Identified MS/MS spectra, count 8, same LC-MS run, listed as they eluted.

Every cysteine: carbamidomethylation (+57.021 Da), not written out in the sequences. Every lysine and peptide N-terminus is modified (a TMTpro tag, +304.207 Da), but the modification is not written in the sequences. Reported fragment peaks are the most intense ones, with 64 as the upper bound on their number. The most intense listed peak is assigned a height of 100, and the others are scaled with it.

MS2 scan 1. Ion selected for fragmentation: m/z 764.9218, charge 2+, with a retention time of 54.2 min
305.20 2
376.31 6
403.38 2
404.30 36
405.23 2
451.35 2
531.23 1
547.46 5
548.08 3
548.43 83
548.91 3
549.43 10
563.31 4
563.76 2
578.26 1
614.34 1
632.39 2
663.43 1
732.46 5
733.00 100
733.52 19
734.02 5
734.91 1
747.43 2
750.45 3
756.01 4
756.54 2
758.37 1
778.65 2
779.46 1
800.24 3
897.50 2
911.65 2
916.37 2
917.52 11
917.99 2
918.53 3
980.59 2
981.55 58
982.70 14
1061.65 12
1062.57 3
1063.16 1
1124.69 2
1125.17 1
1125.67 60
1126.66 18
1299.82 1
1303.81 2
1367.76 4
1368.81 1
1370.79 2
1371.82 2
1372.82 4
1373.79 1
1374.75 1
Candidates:
* VPMM(+15.99)SDPK, firm
Fragment annotation:
- 451.35: y1
- 548.43: y2
- 663.43: y3
- 750.45: y4
- 1125.67: y7
- 563.31: y7 2+
- 404.30: b1
- 632.39: b3
- 981.55: b6
- 732.46: y4-H2O
- 733.52: y4-NH3
- 376.31: a1
- 756.01: p-H2O 2+
- 405.23: b1 13C
- 982.70: b6 13C
- 1126.66: y7 13C

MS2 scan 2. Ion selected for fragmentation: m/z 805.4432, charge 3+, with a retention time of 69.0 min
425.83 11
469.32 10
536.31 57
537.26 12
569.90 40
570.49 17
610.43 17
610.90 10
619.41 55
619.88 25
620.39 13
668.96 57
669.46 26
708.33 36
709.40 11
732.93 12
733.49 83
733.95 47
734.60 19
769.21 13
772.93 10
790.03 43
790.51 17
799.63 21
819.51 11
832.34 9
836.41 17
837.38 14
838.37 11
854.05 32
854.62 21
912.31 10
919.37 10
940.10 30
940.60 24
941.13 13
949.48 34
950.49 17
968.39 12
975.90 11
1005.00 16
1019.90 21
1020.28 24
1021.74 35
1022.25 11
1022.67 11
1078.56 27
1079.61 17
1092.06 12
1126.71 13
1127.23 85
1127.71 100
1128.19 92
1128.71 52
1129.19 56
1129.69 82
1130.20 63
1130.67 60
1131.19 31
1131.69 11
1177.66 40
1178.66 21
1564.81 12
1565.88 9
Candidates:
* KISGGSVVELQGDEMTR, firm
Fragment annotation:
- 536.31: y4
- 708.33: y6
- 836.41: y7
- 949.48: y8
- 1078.56: y9
- 1177.66: y10
- 1564.81: y15
- 425.83: b2 2+
- 469.32: b3 2+
- 569.90: b6 2+
- 619.41: b7 2+
- 668.96: b8 2+
- 733.49: b9 2+
- 790.03: b10 2+
- 854.05: b11 2+
- 940.10: b13 2+
- 1005.00: b14 2+
- 799.63: p-H2O 3+
- 537.26: y4 13C
- 709.40: y6 13C
- 950.49: y8 13C
- 1079.61: y9 13C
- 1178.66: y10 13C
- 1565.88: y15 13C

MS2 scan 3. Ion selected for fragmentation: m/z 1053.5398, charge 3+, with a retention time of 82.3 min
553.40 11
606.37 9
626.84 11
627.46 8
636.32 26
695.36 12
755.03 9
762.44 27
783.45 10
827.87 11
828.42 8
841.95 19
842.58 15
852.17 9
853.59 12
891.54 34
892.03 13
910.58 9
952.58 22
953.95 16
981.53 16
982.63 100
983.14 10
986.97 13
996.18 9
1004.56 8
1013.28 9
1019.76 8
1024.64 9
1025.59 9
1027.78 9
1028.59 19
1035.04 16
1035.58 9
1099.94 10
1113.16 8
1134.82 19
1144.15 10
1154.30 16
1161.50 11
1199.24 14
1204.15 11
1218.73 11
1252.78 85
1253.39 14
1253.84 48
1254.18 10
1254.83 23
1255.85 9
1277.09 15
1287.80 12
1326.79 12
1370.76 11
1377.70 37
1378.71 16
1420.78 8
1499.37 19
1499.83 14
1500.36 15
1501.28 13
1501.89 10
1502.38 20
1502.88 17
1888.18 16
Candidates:
* DSCKGDSGGPLVCGGVLEGVVTSGSR, good
Fragment annotation:
- 606.37: y6
- 762.44: y8
- 891.54: y9
- 1004.56: y10
- 1377.70: y14
- 1888.18: y20
- 636.32: b6 2+
- 841.95: b11 2+
- 1028.59: b15 2+
- 1134.82: b17 2+
- 1199.24: b18 2+
- 1277.09: b20 2+
- 1420.78: b23 2+
- 1019.76: b15-H2O 2+
- 1218.73: b19-H2O 2+
- 1326.79: y24 2+ or b21 2+
- 1378.71: y14 13C

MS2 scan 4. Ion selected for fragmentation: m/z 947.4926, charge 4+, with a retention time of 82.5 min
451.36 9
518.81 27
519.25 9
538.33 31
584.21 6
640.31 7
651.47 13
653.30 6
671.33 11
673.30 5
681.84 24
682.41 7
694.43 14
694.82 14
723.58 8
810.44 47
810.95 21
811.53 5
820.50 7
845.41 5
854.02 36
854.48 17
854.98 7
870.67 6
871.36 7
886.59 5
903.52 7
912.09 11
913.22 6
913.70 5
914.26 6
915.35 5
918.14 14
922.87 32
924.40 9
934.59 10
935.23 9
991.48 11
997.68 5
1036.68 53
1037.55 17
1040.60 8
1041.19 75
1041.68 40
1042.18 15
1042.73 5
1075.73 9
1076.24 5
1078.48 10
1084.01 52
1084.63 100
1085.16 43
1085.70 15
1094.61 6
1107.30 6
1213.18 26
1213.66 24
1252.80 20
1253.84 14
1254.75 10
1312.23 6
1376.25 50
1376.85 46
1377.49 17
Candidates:
* DCGSVDGVIKEVNVSPCPTQPCQLSK, good
Fragment annotation:
- 451.36: y1
- 538.33: y2
- 651.47: y3
- 1036.68: y6
- 518.81: y6 2+
- 681.84: y9 2+
- 810.44: y11 2+
- 854.02: y12 2+
- 903.52: y13 2+
- 1094.61: b8
- 820.50: b10 2+
- 934.59: b12 2+
- 991.48: b13 2+
- 1041.19: b14 2+
- 1084.63: b15 2+
- 1213.18: b17 2+
- 1312.23: b19 2+
- 1376.25: b20 2+
- 1075.73: b15-H2O 2+
- 1252.80: b18-H2O 2+
- 1037.55: y6 13C

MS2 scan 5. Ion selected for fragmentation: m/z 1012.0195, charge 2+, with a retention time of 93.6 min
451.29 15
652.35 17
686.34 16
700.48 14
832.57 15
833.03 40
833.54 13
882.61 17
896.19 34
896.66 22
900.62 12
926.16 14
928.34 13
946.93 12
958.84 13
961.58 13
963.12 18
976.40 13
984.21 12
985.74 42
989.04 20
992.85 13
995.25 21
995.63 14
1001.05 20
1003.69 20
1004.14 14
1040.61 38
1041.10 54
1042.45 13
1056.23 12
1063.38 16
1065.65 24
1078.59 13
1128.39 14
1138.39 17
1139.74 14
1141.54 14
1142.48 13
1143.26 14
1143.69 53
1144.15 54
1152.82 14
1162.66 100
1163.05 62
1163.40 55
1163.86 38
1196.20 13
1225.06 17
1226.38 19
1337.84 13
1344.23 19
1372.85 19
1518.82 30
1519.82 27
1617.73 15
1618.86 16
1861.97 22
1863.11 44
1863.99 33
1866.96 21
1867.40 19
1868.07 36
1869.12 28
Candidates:
* TVFTEEQVVNFYSR, good
Fragment annotation:
- 686.34: y5
- 1141.54: y9
- 1518.82: y12
- 1617.73: y13
- 652.35: b3
- 882.61: b5
- 1139.74: b7
- 1337.84: b9
- 1142.48: y9 13C
- 1519.82: y12 13C
- 1618.86: y13 13C

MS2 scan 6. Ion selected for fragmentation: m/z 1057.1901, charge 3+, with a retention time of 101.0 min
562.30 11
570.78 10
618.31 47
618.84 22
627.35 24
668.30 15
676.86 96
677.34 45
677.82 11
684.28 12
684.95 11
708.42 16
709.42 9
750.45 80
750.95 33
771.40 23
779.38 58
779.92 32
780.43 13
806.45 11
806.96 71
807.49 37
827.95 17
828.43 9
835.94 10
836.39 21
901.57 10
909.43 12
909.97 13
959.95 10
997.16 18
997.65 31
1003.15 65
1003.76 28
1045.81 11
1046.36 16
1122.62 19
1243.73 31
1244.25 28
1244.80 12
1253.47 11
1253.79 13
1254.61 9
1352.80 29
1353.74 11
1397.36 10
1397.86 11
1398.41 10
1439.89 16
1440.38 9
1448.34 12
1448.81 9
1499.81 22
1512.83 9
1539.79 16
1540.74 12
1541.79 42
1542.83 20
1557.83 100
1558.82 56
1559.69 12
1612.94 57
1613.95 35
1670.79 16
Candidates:
* AQGFTEDSIVFLPQTDKCM(+15.99)TEQ, good
Fragment annotation:
- 684.28: y5
- 1557.83: y10
- 779.38: y10 2+
- 1670.79: y11
- 836.39: y11 2+
- 909.43: y12 2+
- 708.42: b4
- 1253.79: b9
- 1352.80: b10
- 1499.81: b11
- 750.45: b11 2+
- 1612.94: b12
- 806.96: b12 2+
- 1243.73: b17 2+
- 1397.36: b19 2+
- 1539.79: y10-H2O
- 1122.62: b8-H2O
- 709.42: b4 13C
- 1254.61: b9 13C
- 1353.74: b10 13C
- 1540.74: y10-H2O 13C
- 1558.82: y10 13C
- 1613.95: b12 13C

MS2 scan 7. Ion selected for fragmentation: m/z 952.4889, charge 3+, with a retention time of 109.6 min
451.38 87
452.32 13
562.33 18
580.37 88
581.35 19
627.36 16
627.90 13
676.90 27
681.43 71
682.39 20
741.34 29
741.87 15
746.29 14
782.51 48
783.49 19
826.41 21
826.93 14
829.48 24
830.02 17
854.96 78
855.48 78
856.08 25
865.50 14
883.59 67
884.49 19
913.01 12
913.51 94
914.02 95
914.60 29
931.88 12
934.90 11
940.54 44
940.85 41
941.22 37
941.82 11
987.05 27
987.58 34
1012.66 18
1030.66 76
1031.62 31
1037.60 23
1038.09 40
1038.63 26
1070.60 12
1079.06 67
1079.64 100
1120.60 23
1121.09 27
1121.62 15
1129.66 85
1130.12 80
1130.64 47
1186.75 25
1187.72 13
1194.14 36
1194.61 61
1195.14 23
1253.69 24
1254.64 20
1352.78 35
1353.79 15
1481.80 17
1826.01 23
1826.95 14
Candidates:
* WGDAGAEYVVESTGVFTTTEK, firm
Fragment annotation:
- 451.38: y1
- 580.37: y2
- 681.43: y3
- 782.51: y4
- 883.59: y5
- 1030.66: y6
- 1129.66: y7
- 1186.75: y8
- 1253.69: b9
- 627.36: b9 2+
- 1352.78: b10
- 676.90: b10 2+
- 1481.80: b11
- 741.34: b11 2+
- 1826.01: b15
- 913.51: b15 2+
- 987.05: b16 2+
- 1037.60: b17 2+
- 562.33: y2-H2O
- 865.50: y5-H2O
- 1012.66: y6-H2O
- 826.41: b13-H2O 2+
- 854.96: b14-H2O 2+
- 1079.06: b18-H2O 2+
- 1194.14: b20-H2O 2+
- 452.32: y1 13C
- 581.35: y2 13C
- 682.39: y3 13C
- 783.49: y4 13C
- 884.49: y5 13C
- 1031.62: y6 13C
- 1187.72: y8 13C
- 1254.64: b9 13C
- 1353.79: b10 13C
- 1826.95: b15 13C

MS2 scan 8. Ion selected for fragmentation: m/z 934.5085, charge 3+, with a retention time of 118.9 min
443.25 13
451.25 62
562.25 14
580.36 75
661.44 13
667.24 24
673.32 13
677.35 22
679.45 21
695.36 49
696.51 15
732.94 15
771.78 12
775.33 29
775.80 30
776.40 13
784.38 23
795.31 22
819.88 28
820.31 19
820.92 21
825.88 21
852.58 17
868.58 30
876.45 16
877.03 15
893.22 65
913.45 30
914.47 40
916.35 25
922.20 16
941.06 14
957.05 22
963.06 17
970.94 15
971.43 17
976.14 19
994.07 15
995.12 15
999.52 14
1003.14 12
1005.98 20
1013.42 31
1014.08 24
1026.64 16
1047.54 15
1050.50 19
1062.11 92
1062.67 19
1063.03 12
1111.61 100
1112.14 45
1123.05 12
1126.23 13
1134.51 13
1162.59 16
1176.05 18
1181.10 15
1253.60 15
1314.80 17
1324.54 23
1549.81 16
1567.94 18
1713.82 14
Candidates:
* FIIEGMEEAGSVALEELVEK, firm
Fragment annotation:
- 451.25: y1
- 580.36: y2
- 679.45: y3
- 1050.50: y6
- 1062.67: y17 2+
- 1253.60: b8
- 1324.54: b9
- 1567.94: b12
- 784.38: b12 2+
- 819.88: b13 2+
- 876.45: b14 2+
- 941.06: b15 2+
- 1005.98: b16 2+
- 1062.11: b17 2+
- 1111.61: b18 2+
- 562.25: y2-H2O
- 1549.81: b12-H2O
- 661.44: y3-H2O or b3-NH3
- 1176.05: b19 2+ or y19 2+

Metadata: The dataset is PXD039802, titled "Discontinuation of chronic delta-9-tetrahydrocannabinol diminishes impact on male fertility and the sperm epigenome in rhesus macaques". The sample analysed here came from Macaca mulatta. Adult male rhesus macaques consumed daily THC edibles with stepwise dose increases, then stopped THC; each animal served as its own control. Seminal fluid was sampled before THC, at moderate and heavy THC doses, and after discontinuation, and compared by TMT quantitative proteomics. Experimental condition: run type: fraction series; material: seminal fluid; mixed conditions: pre-THC, moderate THC, heavy THC and post-discontinuation samples plus pooled reference. The proteins were cleaved with trypsin. The mass spectrometer used for acquisition was Orbitrap Fusion. Low-resolution MS/MS; allow 0.5 m/z on fragment masses.